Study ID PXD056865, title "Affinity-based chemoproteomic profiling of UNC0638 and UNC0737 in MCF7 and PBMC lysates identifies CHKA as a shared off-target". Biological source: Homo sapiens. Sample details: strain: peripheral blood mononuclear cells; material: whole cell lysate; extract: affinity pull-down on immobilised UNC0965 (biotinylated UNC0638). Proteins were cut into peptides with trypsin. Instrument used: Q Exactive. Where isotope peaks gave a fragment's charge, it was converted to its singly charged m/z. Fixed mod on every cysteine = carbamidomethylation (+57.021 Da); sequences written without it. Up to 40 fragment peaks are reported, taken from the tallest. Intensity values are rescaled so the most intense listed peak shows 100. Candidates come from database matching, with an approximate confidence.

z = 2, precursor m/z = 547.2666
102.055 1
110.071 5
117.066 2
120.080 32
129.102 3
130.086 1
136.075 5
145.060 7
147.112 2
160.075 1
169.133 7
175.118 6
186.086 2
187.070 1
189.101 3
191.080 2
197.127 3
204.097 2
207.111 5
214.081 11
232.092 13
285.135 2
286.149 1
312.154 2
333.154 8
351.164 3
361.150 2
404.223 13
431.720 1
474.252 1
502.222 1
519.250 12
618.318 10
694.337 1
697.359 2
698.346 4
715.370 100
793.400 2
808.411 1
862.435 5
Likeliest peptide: SGSFPVDTQR (confident, 99%)
Formula: C46H72N14O17
Share of listed intensity explained: 83%
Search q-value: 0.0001
Protein match: Perforin-1 (PRF1, P14222)
Measured neutral mass: 1092.519 Da
Peaks accounted for:
y1: 175.118
y3: 404.223
y4: 519.250
y5: 618.318
y6: 715.370
y7: 862.435
y7(2+): 431.720
b2: 145.060
b3: 232.092
y2-NH3: 286.149
y4-NH3: 502.222
y6-H2O: 697.359
y6-NH3: 698.346
b3-H2O: 214.081
b4-H2O: 361.150
a2: 117.066
a3: 204.097
int(PV-CO): 169.133
int(PV): 197.127
int(PVD): 312.154
F immonium: 120.080